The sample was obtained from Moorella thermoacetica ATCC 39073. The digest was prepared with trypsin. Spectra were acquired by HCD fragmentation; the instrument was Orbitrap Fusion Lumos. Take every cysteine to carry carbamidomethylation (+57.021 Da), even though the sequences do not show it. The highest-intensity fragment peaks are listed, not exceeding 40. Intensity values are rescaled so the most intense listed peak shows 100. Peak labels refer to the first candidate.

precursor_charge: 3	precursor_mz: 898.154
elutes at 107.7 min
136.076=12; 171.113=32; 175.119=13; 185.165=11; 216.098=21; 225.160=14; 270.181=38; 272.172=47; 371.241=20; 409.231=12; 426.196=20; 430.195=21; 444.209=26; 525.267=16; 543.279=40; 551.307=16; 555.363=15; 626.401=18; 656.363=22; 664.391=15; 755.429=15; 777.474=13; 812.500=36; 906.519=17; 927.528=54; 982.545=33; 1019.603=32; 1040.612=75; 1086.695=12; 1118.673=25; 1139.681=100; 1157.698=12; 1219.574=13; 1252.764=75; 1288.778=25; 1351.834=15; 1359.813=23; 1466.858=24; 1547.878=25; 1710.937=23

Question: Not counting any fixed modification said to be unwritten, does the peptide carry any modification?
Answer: No, there is none to report.

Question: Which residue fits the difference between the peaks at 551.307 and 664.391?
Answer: The residue matching the gap of 113.084 is leucine or isoleucine (L/I), residue mass 113.084.

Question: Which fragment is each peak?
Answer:
| m/z | ion |
|---|---|
| 136.076 | imm Y |
| 171.113 | b2 |
| 175.119 | y1 |
| 270.181 | b3 |
| 272.172 | y2 |
| 409.231 | y3 |
| 551.307 | y5 |
| 664.391 | y6 |
| 777.474 | y7 |
| 906.519 | y8 |
| 982.545 | y19 2+ |
| 1019.603 | y9 |
| 1118.673 | y10 |
| 1288.778 | y12 |
| 1359.813 | y13 |
| 1547.878 | y15 |
| 1710.937 | y16 |

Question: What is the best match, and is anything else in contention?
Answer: VAVISSGDPGVYGMAGLVLEILAAHPR
Assignment confidence: 99%

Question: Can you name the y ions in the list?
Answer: y1, y2, y3, y5, y6, y7, y8, y9, y10, y12, y13, y15, y16 and y19.

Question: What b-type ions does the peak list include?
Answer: b2 and b3.